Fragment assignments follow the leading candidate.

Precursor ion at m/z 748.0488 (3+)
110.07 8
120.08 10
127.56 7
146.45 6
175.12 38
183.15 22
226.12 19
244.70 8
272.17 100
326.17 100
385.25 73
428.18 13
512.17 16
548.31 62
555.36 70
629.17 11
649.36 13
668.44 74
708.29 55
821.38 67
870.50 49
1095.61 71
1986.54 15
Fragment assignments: 175.12: y1, 272.17: y2, 385.25: y3, 555.36: y5, 668.44: y6, 870.50: y8, 1095.61: y10, 548.31: y10 2+, 512.17: b5, 708.29: b7, 821.38: b8, 226.12: internal PQ, 326.17: internal PLD, 428.18: internal DPQS, 110.07: imm(H)
Top candidate: HSDDGPVLPLDPQSDLGIIPR with an M+1 precursor
Match probability: 90%
Modified residues: none | Chemical formula: C98H157N27O33 | Calculated monoisotopic mass: 2240.1437 Da | Backbone bonds with an ion: 10 of 20 | Source protein: Kinesin-like protein KIF25 (KIF25, Q9UIL4) | Position in protein: 79-99 | Taxon: Homo sapiens | Order not shown by the fragments: H1-G5, P6-V7, P9-D11, P12-Q13, S14-D15, G17-I18

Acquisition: Origin (species): Homo sapiens. Enzymatic digestion was performed using trypsin. The method of fragmentation was HCD.